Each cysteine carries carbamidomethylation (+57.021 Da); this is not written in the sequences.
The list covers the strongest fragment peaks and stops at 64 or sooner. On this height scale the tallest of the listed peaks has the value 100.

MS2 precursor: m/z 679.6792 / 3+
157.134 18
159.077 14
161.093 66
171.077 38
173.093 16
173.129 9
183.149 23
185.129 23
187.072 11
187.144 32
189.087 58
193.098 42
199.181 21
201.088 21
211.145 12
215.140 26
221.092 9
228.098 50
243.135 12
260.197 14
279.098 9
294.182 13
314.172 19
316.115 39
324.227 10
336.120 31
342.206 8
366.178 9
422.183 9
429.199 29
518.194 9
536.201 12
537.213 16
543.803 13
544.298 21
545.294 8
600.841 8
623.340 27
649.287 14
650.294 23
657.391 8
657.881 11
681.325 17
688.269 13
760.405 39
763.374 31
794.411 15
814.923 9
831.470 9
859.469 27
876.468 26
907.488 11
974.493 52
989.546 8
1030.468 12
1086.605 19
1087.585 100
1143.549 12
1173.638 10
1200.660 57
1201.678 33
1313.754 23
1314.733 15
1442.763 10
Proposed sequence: STGYDAELILDVHSELFK
Confidence: very strong
Modifications: none
Monoisotopic mass: 2036.0102 Da
Explained intensity: 62%
Bond coverage: 11 of 17
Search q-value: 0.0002
Stretches of unproven order: S1-T2, G3-Y4, D5-A6, S14-L16, F17-K18
Peak labels:
157.134 18 ?
159.077 14 int TG
161.093 66 a2
171.077 38 b2-H2O
173.093 16 int AE-CO
173.129 9 ?
183.149 23 ?
185.129 23 ?
187.072 11 int DA
187.144 32 ?
189.087 58 b2
193.098 42 int GY-CO
199.181 21 ?
201.088 21 int AE
211.145 12 ?
215.140 26 int EL-CO
221.092 9 int GY
228.098 50 b3-H2O
243.135 12 int EL
260.197 14 ?
279.098 9 int YD
294.182 13 y2
314.172 19 int AEL
316.115 39 int DAE
324.227 10 ?
336.120 31 int GYD
342.206 8 ?
366.178 9 ?
422.183 9 ?
429.199 29 int DAEL
518.194 9 ?
536.201 12 ?
537.213 16 ?
543.803 13 ?
544.298 21 y9++
545.294 8 ?
600.841 8 y10++
623.340 27 y5
649.287 14 ?
650.294 23 ?
657.391 8 ?
657.881 11 ?
681.325 17 ?
688.269 13 ?
760.405 39 y6
763.374 31 ?
794.411 15 ?
814.923 9 y14++
831.470 9 ?
859.469 27 y7
876.468 26 ?
907.488 11 ?
974.493 52 y8
989.546 8 ?
1030.468 12 ?
1086.605 19 ?
1087.585 100 y9
1143.549 12 ?
1173.638 10 ?
1200.660 57 y10
1201.678 33 ?
1313.754 23 y11
1314.733 15 ?
1442.763 10 y12

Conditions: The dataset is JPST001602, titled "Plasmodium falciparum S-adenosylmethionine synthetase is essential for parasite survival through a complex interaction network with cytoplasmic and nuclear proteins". Proteins were cut into peptides with trypsin. Fragmentation was carried out by HCD.